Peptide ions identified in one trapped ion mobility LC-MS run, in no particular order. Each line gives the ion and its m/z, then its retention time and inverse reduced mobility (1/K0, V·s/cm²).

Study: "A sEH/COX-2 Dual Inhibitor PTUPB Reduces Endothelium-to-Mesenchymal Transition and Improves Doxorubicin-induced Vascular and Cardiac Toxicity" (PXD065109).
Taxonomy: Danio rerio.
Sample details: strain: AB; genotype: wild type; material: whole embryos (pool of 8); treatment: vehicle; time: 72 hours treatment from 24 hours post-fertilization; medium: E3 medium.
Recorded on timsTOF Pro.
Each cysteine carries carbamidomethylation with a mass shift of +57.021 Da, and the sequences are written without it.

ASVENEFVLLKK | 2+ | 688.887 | 64.0 min | 0.974
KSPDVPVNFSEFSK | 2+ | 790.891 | 62.0 min | 1.011
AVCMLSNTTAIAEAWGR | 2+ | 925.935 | 63.3 min | 1.095